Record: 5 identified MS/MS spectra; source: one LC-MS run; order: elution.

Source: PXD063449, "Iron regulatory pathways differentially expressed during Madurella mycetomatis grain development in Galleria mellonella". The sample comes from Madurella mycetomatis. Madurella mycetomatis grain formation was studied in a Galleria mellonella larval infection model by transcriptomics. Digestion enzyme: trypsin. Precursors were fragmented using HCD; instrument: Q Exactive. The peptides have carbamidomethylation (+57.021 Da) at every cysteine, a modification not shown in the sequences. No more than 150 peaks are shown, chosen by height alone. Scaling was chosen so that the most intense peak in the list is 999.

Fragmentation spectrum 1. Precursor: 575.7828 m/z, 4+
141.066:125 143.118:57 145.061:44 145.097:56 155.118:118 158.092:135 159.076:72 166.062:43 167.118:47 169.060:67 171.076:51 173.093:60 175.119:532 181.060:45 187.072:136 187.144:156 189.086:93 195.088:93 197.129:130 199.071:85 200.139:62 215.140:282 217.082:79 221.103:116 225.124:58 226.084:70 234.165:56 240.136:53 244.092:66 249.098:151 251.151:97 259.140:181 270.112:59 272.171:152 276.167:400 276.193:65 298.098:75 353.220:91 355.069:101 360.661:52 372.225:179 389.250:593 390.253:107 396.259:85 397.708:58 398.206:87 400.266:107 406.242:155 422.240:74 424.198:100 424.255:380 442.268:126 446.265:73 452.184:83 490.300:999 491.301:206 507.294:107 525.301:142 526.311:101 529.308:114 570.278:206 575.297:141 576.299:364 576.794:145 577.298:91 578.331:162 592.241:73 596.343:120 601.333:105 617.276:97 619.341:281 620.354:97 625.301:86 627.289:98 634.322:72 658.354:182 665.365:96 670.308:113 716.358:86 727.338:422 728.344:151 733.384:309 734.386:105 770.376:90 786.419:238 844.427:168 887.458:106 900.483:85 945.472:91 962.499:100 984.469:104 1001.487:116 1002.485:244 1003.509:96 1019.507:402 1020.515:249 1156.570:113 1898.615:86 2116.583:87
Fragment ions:
ion	m/z
y1	175.119
y2	276.167
y3	389.250
y4	490.300
y5	619.341
y6	733.384
y8	962.499
y9	1019.507
y10	1156.570
b4	442.268
y1-NH3	158.092
y2-NH3	259.140
y3-NH3	372.225
y5-H2O	601.333
y6-NH3	716.358
y8-NH3	945.472
y9-NH3	1002.485
y10-NH3++	570.278
y13-NH3++	727.338
b2-H2O	225.124
b3-H2O	353.220
b4-H2O	424.255
b5-H2O	525.301
b6-H2O	596.343
a2	215.140
internal AS-H2O	141.066
internal AT-CO	145.097
internal AS	159.076
internal EG-H2O	169.060
internal AT	173.093
internal EG	187.072
internal SE-CO	189.086
internal HG	195.088
internal SE-H2O	199.071
internal KA	200.139
internal SE	217.082
internal NE-H2O	226.084
internal NE	244.092
y3 isotope	390.253
y4 isotope	491.301
y6 isotope	734.386
y9 isotope	1020.515
Putative peptide: ELKATASEGEQHGTQNETLTR
Match confidence: 0.99
Modified residues: none | Matched intensity: 58%

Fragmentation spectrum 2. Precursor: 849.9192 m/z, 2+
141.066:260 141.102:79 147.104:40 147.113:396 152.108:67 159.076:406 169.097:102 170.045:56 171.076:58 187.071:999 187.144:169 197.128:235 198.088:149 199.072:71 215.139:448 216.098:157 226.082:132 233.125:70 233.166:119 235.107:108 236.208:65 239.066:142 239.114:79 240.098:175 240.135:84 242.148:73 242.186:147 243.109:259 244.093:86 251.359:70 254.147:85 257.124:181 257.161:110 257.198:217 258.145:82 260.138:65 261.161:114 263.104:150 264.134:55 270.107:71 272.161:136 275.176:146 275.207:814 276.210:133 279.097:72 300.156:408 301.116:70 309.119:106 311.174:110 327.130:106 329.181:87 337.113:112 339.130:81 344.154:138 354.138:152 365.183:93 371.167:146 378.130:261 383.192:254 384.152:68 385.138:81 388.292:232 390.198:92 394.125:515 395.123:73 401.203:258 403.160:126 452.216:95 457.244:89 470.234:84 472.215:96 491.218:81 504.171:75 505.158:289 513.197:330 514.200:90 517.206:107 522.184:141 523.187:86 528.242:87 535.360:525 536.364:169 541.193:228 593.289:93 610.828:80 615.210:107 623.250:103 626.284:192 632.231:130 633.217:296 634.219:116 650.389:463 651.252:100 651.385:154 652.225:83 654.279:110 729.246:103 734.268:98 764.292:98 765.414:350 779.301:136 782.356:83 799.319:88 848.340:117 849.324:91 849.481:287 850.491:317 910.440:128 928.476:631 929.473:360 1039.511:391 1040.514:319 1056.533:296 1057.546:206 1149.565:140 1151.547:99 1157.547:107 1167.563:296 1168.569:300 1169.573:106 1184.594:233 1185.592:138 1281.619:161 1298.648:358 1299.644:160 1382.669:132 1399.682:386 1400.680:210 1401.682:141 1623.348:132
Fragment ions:
ion	m/z
y1	147.113
y2	275.207
y3	388.292
y4	535.360
y5	650.389
y6	765.414
y7	928.476
y8	1056.533
y9	1184.594
y10	1298.648
y11	1399.682
b2	187.071
b3	300.156
b4	401.203
y2-H2O	257.198
y8-NH3	1039.511
y9-NH3	1167.563
y10-NH3	1281.619
y11-NH3	1382.669
b4-H2O	383.192
b6-NH3	626.284
a2	159.076
a3	272.161
internal IT-CO	187.144
internal IT-H2O	197.128
internal TN-H2O	198.088
internal IT	215.139
internal TN	216.098
internal FI-CO	233.166
internal DF-CO	235.107
internal IK	242.186
internal NQ	243.109
internal QQ	257.124
internal FI	261.161
internal DF	263.104
internal YD	279.097
internal ITN	329.181
internal TNQ	344.154
internal NQQ	371.167
internal DDF	378.130
internal YDD	394.125
internal ITNQ	457.244
internal TNQQ	472.215
internal QYDD	522.184
internal YDDF	541.193
y2 isotope	276.210
internal QYDD isotope	523.187
y4 isotope	536.364
y7 isotope	929.473
y8-NH3 isotope	1040.514
y9-NH3 isotope	1168.569
y9-NH3 2nd isotope	1169.573
y9 isotope	1185.592
y10 isotope	1299.644
y11 isotope	1400.680
y11 2nd isotope	1401.682
Putative peptide: GEITNQQYDDFIKK
Match confidence: 0.99
Modified residues: none | Matched intensity: 63%

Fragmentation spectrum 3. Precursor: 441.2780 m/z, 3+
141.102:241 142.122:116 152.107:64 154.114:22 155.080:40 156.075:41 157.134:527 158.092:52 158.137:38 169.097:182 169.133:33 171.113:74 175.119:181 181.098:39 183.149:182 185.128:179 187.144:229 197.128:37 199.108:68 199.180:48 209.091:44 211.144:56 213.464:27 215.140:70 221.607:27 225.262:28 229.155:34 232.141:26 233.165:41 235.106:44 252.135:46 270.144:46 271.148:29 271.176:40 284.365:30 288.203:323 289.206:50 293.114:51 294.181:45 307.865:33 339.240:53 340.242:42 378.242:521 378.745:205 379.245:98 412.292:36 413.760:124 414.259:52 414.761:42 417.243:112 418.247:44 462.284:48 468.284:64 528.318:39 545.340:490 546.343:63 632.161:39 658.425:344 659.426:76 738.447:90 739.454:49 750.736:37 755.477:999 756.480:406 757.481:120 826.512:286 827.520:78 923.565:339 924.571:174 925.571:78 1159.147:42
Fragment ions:
ion	m/z
y1	175.119
y2	288.203
y3	417.243
y4	545.340
y5	658.425
y6	755.477
y6++	378.242
y7	826.512
y7++	413.760
y8	923.565
y8++	462.284
b2	185.128
y1-NH3	158.092
y2-NH3	271.176
y4-NH3	528.318
y6-NH3	738.447
a2	157.134
internal PA-CO	141.102
internal PA	169.097
internal TP-CO	171.113
internal TP-H2O	181.098
internal PL-CO	183.149
internal LT-CO	187.144
internal LT-H2O	197.128
internal TP	199.108
internal PL	211.144
internal LT	215.140
internal TPA-H2O	252.135
internal TPA	270.144
internal PLK	339.240
internal PLKE	468.284
a2 isotope	158.137
y2 isotope	289.206
y6++ isotope	378.745
y6++ 2nd isotope	379.245
y7++ isotope	414.259
y7++ 2nd isotope	414.761
y3 isotope	418.247
y4 isotope	546.343
y5 isotope	659.426
y6-NH3 isotope	739.454
y6 isotope	756.480
y6 2nd isotope	757.481
y7 isotope	827.520
y8 isotope	924.571
y8 2nd isotope	925.571
Putative peptide: ALLTPAPLKELR
Match confidence: 0.99
Modified residues: none | Matched intensity: 88%

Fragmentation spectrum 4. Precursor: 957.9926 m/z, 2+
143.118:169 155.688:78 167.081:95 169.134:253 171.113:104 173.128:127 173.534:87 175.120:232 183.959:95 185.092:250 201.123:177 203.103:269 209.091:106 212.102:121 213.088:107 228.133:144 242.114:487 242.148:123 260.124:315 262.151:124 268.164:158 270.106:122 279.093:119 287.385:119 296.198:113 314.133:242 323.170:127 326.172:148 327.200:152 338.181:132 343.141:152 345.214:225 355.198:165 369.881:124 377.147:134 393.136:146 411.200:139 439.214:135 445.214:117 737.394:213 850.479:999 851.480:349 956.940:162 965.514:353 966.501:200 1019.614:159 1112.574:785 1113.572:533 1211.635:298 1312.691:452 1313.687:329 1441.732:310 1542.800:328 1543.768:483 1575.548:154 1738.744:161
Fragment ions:
ion	m/z
y1	175.120
y2	338.181
y6	737.394
y7	850.479
y8	965.514
y9	1112.574
y10	1211.635
y11	1312.691
y12	1441.732
y13	1542.800
b2	203.103
b3	260.124
b2-H2O	185.092
b3-H2O	242.114
b4-H2O	355.198
internal GI-CO	143.118
internal GI	171.113
internal TV-CO	173.128
internal TV	201.123
internal QL	242.148
y7 isotope	851.480
y9 isotope	1113.572
y11 isotope	1313.687
Putative peptide: TTGITETVFDLGQLTYR
Match confidence: 0.99
Modified residues: none | Matched intensity: 60%

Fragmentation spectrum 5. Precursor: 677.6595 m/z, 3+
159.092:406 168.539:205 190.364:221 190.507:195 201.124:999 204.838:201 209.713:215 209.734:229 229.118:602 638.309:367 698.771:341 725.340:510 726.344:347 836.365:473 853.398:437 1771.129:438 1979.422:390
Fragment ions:
ion	m/z
y5	638.309
y6	725.340
y7	853.398
b2	229.118
y7-NH3	836.365
a2	201.124
Imm-W	159.092
y6 isotope	726.344
Putative peptide: DLVEAYWTSLQSAMNFR
Match confidence: 0.90
Modified residues: none | Matched intensity: 63%